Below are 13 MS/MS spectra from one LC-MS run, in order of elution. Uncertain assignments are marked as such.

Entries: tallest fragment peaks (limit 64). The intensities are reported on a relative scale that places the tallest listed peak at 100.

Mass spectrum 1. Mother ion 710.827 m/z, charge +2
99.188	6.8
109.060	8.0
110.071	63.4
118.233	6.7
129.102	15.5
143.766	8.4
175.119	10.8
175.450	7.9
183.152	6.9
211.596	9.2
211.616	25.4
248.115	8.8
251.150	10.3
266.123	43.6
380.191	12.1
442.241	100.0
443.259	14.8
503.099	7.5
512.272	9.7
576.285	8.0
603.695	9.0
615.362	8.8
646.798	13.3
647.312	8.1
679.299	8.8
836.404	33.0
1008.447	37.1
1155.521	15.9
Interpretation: GAHFGN[+0.9840]NVSHSHR
Assignment confidence: fairly high
Runners-up: nothing close
Molecular formula: C59H85N23O19
Peak assignments: 110.071 immonium H; 175.119 y1+; 248.115 b3-H2O+; 266.123 b3+; 646.798 y11++; 836.404 y7+; 1008.447 y9+; 1155.521 y10+

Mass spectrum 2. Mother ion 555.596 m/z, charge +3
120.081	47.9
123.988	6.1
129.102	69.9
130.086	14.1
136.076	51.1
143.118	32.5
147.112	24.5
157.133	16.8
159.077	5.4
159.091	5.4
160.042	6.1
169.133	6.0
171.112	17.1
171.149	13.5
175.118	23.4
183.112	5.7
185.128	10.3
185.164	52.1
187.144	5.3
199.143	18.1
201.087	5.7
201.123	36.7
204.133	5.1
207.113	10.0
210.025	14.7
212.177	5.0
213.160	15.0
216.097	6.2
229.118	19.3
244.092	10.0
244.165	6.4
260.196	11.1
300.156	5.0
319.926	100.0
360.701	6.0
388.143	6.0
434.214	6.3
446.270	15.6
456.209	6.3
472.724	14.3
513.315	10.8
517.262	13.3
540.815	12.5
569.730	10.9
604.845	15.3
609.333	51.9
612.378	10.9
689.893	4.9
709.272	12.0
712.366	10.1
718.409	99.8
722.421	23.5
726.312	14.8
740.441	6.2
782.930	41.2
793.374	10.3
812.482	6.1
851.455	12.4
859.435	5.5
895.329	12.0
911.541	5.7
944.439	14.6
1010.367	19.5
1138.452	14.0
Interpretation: LVEAIKDADC[+57.0215]DVC[+57.0215]R picked at isotope +1
Assignment confidence: fairly high
Runners-up: nothing close
Molecular formula: C67H114N20O25S2
Peak assignments: 175.118 y1+; 185.164 a2+; 213.160 b2+; 434.214 y3+; 569.730 y9++; 709.272 y5+; 726.312 y12++; 895.329 y7+; 1010.367 y8+; 1138.452 y9+

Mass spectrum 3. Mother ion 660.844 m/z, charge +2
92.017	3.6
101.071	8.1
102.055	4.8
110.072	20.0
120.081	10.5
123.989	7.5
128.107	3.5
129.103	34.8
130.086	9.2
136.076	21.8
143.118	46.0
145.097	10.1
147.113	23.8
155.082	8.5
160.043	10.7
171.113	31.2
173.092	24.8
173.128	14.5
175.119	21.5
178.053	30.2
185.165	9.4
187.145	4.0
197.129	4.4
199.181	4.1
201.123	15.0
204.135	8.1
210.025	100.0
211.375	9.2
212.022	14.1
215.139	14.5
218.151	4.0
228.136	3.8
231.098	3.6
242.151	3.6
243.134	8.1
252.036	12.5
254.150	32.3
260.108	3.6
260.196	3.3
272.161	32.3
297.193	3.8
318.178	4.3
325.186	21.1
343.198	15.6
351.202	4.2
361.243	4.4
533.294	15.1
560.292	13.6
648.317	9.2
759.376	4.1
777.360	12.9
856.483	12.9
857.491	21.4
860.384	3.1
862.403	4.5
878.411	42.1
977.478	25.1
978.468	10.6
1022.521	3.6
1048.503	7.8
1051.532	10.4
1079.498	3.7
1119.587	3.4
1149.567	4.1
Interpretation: GITAVTEDGDTIK picked at isotope +1
Assignment confidence: high
Runners-up: nothing close
Molecular formula: C55H94N14O23
Peak assignments: 102.055 immonium E; 129.103 y1-H2O+; 130.086 y1-NH3+; 143.118 a2+; 147.113 y1+; 171.113 b2+; 254.150 b3-H2O+; 260.196 y2+; 272.161 b3+; 325.186 b4-H2O+; 343.198 b4+; 361.243 y3+; 533.294 y5+; 648.317 y6+; 777.360 y7+; 878.411 y8+; 977.478 y9+; 1149.567 y11+

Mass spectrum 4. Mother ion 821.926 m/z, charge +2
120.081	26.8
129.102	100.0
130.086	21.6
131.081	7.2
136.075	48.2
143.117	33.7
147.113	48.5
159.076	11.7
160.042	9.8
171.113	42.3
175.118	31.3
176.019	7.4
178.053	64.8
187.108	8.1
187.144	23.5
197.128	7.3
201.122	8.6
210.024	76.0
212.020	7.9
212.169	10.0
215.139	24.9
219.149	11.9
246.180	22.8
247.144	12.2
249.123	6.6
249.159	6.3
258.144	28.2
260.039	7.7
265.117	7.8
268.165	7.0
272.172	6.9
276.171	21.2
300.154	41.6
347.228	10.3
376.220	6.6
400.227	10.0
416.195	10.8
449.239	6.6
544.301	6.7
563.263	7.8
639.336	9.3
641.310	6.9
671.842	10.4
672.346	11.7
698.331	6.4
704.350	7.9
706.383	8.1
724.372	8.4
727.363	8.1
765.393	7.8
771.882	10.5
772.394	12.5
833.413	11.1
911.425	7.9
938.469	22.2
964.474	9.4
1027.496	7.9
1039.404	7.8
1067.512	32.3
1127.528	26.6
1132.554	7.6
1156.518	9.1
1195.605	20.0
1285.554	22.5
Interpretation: VAEFKEEGIEYTVK picked at isotope +1
Assignment confidence: high
Runners-up: nothing close
Molecular formula: C75H116N16O25
Peak assignments: 120.081 immonium F; 129.102 y1-H2O+; 130.086 y1-NH3+; 136.075 immonium Y; 143.117 a2+; 147.113 y1+; 171.113 b2+; 246.180 y2+; 300.154 b3+; 347.228 y3+; 639.336 y5+; 671.842 y11++; 672.346 y11++ isotope; 704.350 b6+; 727.363 y12-H2O++; 771.882 y13++; 833.413 b7+; 938.469 y8+; 1067.512 y9+; 1132.554 b10+; 1195.605 y10+

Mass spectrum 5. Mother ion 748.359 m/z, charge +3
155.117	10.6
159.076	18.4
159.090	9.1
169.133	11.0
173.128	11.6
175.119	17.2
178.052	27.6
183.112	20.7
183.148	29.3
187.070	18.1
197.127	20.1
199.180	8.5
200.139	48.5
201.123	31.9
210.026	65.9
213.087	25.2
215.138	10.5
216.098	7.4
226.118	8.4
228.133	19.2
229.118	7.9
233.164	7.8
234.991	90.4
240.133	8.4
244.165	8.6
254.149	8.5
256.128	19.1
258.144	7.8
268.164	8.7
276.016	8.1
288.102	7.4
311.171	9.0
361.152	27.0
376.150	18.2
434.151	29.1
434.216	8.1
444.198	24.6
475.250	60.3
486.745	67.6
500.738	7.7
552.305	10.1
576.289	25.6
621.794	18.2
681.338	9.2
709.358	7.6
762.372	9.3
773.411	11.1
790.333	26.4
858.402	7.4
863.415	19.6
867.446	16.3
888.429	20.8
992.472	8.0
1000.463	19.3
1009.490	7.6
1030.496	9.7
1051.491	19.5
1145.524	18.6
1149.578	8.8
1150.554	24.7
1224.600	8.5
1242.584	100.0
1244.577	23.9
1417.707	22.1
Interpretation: DKKEEC[+57.0215]PIPDYSVEYLEK picked at isotope +1
Assignment confidence: fairly high
Runners-up: nothing close
Molecular formula: C99H152N22O35S
Peak assignments: 226.118 b2-H2O+; 258.144 y2-H2O+; 376.150 int PDY; 434.216 y7++; 444.198 b7++; 500.738 b8++; 552.305 y4+; 621.794 y10++; 681.338 y5+; 790.333 b6+; 867.446 y7+; 1000.463 b8+; 1030.496 y8+; 1145.524 y9+; 1242.584 y10+

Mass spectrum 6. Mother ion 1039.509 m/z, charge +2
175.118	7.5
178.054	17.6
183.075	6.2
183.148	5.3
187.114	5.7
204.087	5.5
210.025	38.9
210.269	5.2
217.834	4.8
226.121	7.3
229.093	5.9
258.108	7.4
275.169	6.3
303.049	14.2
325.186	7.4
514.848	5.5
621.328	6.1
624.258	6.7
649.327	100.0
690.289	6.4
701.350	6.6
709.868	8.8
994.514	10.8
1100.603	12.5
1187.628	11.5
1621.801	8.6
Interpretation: EAGIDTGM[+15.9949]VSPQLLPNYAGK picked at isotope +1
Assignment confidence: fairly high
Runners-up: nothing close
Molecular formula: C90H145N23O31S
Peak assignments: 183.075 b2-H2O+; 258.108 b3+; 275.169 y3+; 325.186 int LPN; 649.327 y6+; 1100.603 y10+; 1187.628 y11+; 1621.801 b16-H2O+

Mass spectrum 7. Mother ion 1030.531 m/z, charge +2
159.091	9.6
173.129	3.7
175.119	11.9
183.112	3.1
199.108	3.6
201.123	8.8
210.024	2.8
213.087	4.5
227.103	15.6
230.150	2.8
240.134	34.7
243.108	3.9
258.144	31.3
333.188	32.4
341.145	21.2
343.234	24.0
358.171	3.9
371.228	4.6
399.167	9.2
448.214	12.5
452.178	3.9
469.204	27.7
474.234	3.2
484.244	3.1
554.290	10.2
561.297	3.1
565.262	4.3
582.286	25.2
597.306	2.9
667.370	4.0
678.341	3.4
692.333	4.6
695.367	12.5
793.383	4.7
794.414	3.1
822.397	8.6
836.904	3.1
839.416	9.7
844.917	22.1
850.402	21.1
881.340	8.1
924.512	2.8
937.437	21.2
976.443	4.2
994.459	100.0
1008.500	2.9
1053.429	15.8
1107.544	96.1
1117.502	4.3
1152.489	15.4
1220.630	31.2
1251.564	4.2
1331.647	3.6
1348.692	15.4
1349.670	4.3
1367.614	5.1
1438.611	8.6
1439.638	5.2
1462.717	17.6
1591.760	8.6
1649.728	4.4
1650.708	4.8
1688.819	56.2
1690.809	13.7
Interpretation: ISGLPENQILGSGTMLDSAR picked at isotope +1
Assignment confidence: high
Runners-up: nothing close
Molecular formula: C86H147N25O31S
Peak assignments: 173.129 a2+; 175.119 y1+; 183.112 b2-H2O+; 199.108 int PE-CO; 201.123 b2+; 227.103 int PE; 230.150 a3+; 240.134 b3-H2O+; 243.108 int NQ; 258.144 b3+; 333.188 y3+; 341.145 int PEN; 343.234 a4+; 371.228 b4+; 448.214 y4+; 469.204 int PENQ; 561.297 y5+; 582.286 int PENQI; 692.333 y6+; 695.367 int PENQIL; 793.383 y7+; 822.397 b8-NH3+; 839.416 b8+; 844.917 y16++; 850.402 y8+; 937.437 y9+; 976.443 y10-H2O+; 994.459 y10+; 1107.544 y11+; 1220.630 y12+; 1331.647 y13-NH3+; 1348.692 y13+; 1462.717 y14+; 1591.760 y15+; 1688.819 y16+

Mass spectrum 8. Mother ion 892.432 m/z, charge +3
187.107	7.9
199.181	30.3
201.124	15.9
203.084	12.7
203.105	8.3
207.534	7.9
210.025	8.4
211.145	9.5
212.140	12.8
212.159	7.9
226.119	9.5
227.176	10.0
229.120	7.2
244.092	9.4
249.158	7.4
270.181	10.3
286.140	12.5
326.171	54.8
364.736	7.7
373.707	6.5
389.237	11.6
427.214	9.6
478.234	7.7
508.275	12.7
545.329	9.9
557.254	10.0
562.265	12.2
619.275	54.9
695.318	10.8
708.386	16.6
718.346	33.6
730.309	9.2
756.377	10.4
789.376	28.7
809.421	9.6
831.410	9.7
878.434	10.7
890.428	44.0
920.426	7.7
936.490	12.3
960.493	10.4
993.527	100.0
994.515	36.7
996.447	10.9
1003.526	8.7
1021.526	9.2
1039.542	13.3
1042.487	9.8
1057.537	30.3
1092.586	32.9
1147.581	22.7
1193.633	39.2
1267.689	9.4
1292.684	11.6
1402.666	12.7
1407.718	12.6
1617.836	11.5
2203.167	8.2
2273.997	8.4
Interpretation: MATDGIAC[+57.0215]VHNLMLGSLTAVGGGTGDR picked at isotope +1
Assignment confidence: fairly high
Runners-up: nothing close
Molecular formula: C109H184N34O38S3
Peak assignments: 203.084 b2+; 286.140 int DGI; 562.265 y6+; 619.275 y7+; 718.346 y8+; 789.376 y9+; 878.434 y18++; 890.428 y10+; 1003.526 y11+; 1147.581 y13+

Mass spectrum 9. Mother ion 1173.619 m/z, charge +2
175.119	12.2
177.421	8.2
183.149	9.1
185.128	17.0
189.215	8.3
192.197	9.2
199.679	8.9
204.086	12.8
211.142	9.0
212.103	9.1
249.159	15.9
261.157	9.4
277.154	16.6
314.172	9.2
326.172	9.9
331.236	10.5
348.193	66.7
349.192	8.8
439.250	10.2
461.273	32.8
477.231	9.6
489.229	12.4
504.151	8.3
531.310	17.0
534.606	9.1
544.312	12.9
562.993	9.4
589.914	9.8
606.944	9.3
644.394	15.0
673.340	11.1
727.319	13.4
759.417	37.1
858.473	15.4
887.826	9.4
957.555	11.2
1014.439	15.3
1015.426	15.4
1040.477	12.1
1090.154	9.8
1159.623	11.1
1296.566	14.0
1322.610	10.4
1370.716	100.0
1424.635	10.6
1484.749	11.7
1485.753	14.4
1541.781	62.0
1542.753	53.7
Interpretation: AIYIETLGNPNSDVVDIEALAK picked at isotope +1
Assignment confidence: high
Runners-up: nothing close
Molecular formula: C104H169N25O36
Peak assignments: 185.128 b2+; 212.103 int NP; 249.159 int IY-CO; 277.154 int IY; 314.172 int DVV; 331.236 y3+; 348.193 b3+; 461.273 b4+; 531.310 y5+; 644.394 y6+; 759.417 y7+; 957.555 y9+; 1159.623 y11+; 1370.716 y13+; 1484.749 y14+; 1485.753 y14+ isotope; 1541.781 y15+

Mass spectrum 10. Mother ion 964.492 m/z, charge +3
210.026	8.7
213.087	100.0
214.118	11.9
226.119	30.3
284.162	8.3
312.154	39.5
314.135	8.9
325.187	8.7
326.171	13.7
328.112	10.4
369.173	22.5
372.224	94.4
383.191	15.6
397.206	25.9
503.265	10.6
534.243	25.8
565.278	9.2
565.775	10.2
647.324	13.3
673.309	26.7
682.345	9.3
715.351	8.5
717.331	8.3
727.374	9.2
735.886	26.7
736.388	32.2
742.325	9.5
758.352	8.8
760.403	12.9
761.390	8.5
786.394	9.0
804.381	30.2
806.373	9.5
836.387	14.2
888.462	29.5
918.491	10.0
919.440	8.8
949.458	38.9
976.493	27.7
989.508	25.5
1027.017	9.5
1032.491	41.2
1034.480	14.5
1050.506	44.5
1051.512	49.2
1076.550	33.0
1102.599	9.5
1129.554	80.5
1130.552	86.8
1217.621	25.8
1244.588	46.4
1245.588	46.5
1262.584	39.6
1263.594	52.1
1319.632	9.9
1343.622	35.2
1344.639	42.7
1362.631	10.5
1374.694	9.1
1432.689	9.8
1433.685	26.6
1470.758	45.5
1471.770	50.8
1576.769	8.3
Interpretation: YPLADFEITPDVAIVDPDLAETMPQK picked at isotope +3
Assignment confidence: fairly high
Runners-up: nothing close
Molecular formula: C131H202N28O43S
Peak assignments: 312.154 int PDV; 326.171 int PDL; 328.112 int DPD; 372.224 y3+; 383.191 int PDVA; 397.206 int PLAD; 503.265 y4+; 565.278 y10++; 565.775 y10++ isotope; 715.351 y6-H2O+; 786.394 y7-H2O+; 804.381 y7+; 836.387 b7+; 949.458 b8+; 1027.017 y19++; 1032.491 y9+; 1050.506 b9+; 1051.512 b9+ isotope; 1129.554 y10+; 1130.552 y10+ isotope; 1244.588 y11+; 1245.588 y11+ isotope; 1262.584 b11+; 1263.594 b11+ isotope; 1343.622 y12+; 1432.689 b13+; 1433.685 b13+ isotope

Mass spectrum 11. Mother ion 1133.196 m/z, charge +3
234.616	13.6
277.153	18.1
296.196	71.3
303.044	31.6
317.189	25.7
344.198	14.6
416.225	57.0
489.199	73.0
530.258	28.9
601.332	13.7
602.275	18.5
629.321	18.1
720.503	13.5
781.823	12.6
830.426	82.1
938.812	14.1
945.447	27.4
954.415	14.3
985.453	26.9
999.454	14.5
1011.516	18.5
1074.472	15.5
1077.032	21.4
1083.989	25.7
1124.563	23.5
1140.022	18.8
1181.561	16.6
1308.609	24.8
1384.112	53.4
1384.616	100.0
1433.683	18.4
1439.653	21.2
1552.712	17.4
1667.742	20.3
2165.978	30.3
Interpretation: FGEPVVPDFEIPYHTDIMESFDGIDLDAAR picked at isotope +2
Assignment confidence: fairly high
Runners-up: nothing close
Molecular formula: C154H223N35O50S
Peak assignments: 296.196 int PVV; 317.189 y3+; 530.258 b5+; 602.275 int PDFEI; 629.321 b6+; 830.426 y8+; 945.447 y9+; 1074.472 y19-H2O++; 1140.022 y20++; 1308.609 y12+; 1384.112 y24++; 1384.616 y24++ isotope; 1439.653 y13+; 1552.712 y14+; 1667.742 y15+; 2165.978 y19+

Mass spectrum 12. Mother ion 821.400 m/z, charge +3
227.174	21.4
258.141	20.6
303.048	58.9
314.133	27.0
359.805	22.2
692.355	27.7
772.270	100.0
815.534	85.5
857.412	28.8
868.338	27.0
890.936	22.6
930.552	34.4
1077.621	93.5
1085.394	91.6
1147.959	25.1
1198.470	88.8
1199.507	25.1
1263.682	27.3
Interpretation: GMEHGMEPTDLWFDPLFLVVK picked at isotope +1
Assignment confidence: fairly high
Runners-up: nothing close
Molecular formula: C115H169N25O31S2
Peak assignments: 314.133 int PTD; 772.270 b7+; 815.534 y7+; 930.552 y8+; 1077.621 y9+; 1085.394 b10+; 1198.470 b11+; 1263.682 y10+

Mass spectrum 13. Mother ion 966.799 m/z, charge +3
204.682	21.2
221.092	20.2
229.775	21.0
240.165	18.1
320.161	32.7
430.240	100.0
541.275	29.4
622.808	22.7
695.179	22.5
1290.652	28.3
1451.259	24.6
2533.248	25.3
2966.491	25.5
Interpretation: GYVAQVAEQAMDTTAADVEGFLAEPWK picked at isotope +1
Assignment confidence: low
Runners-up: nothing close
Peak assignments: 221.092 b2+; 320.161 b3+; 430.240 y3+; 541.275 y4-H2O+; 1290.652 y11+

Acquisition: Proteolysis: trypsin. The mass spectrometer was Q Exactive HF.